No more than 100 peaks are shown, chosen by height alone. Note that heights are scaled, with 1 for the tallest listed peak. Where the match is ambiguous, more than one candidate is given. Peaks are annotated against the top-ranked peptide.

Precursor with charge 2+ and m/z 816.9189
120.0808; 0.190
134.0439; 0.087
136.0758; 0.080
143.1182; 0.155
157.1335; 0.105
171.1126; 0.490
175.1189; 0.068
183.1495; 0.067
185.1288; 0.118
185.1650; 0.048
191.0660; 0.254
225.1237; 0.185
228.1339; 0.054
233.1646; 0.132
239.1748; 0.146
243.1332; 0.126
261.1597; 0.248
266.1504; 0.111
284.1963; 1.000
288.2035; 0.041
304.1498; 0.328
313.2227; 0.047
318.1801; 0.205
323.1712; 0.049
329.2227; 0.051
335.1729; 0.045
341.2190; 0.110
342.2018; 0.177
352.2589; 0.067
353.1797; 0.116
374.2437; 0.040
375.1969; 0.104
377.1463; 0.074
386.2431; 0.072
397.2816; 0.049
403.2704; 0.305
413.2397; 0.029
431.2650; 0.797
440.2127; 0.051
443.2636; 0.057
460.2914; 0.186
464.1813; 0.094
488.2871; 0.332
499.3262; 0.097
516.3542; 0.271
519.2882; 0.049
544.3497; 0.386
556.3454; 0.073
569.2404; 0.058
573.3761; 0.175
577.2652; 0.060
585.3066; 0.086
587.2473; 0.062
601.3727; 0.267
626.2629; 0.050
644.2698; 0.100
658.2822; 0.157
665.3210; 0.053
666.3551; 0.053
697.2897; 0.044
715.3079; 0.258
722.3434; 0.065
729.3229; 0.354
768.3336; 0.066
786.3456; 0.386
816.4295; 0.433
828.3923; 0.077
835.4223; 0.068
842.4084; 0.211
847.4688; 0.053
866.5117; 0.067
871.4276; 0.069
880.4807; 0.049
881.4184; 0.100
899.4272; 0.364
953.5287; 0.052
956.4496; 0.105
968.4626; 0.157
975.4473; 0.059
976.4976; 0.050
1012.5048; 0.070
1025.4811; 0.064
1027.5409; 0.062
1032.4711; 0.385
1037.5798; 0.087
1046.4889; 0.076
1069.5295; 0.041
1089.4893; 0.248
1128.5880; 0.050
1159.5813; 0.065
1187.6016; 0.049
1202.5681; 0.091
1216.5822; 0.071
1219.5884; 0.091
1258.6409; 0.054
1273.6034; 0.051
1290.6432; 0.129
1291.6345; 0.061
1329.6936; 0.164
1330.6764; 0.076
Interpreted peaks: y(1) = 134.0439, y(2) = 191.0660, y(3) = 304.1498, y(11) = 1032.4711, y(12) = 1089.4893, y(13) = 1202.5681, b(2) = 171.1126, b(3) = 284.1963, b(4) = 431.2650, b(5) = 544.3497, b(6) = 601.3727, b(9) = 866.5117, b(10) = 953.5287, b(12) = 1187.6016, b(13) = 1258.6409, b(14) = 1329.6936, y(11)-CH4SO = 968.4626, y(12)-CH4SO = 1025.4811, a(2) = 143.1182, a(4) = 403.2704, a(5) = 516.3542, a(6) = 573.3761, internal PPA = 266.1504, internal FLG = 318.1801, internal GPPA = 323.1712, internal PPAS = 353.1797, internal IIF = 374.2437, internal SM(+15.99)AA = 377.1463, internal PPASS = 440.2127, internal PPASSM(+15.99) = 587.2473, immonium F = 120.0808
Rank 1: GIIFLGPPASSM(+15.99)AALGD - 98%
Modified residues: oxidation on M12 | Chemical formula: C73H117N17O23S | Mass error: +0.2 ppm | Explained intensity: 48% | Backbone bonds with an ion: 12 of 16 | Peptide ends: one end was not made by the enzyme

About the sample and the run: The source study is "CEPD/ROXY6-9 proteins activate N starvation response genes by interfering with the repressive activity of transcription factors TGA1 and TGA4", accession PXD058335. Taxon: Arabidopsis thaliana. Conditions of this sample: strain: Col-0; material: root; treatment: biotin 150 µM, 1 h; extract: streptavidin pull-down of biotinylated proteins. The digestion used trypsin. Mass spectrometer: Q Exactive HF. The software merged each recognised isotope cluster into one peak at charge 1.